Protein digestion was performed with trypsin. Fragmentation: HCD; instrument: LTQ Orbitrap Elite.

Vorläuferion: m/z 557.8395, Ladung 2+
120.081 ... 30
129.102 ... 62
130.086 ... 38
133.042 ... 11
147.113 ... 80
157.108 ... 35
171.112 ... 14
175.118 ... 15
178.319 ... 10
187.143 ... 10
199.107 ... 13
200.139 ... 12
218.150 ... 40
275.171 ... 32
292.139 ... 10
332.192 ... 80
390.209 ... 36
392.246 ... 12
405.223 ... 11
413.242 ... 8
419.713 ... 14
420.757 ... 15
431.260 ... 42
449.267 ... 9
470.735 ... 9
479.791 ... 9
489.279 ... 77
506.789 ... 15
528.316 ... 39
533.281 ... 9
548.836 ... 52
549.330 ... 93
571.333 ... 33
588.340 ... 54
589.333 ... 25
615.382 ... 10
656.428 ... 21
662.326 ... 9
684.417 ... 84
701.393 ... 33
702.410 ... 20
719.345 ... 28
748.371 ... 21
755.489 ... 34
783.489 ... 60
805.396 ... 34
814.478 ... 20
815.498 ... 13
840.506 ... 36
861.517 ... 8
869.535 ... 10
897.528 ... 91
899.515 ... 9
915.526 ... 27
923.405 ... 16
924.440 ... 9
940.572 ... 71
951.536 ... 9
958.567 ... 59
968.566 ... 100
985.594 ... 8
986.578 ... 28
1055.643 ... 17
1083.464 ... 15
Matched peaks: y1 = 147.113, y2 = 218.150, y3 = 275.171, y4 = 332.192, y5 = 431.260, y7 = 615.382, y9 = 861.517, y10 = 958.567, y10++ = 479.791, b5 = 571.333, b6 = 684.417, b7 = 783.489, b7++ = 392.246, b8 = 840.506, b8++ = 420.757, b9 = 897.528, b9++ = 449.267, b10 = 968.566, y1-H2O = 129.102, y1-NH3 = 130.086, y2-H2O = 200.139, b10-NH3 = 951.536, a7 = 755.489, a9 = 869.535, a10 = 940.572, prec-H2O++ = 548.836, prec-NH3++ = 549.330, VA internal = 171.112, PFVAI internal = 528.316, Imm-F = 120.081
Candidate peptides:
1. RPFVAIVGGAK (very strong)
Elemental formula: C52H87N15O12
Calculated monoisotopic mass: 1113.6659 Da
Share of listed intensity explained: 65%
Bonds covered: 9 of 10
Precursor neutral mass: 1113.664 Da
Order taken from the database: F3-V4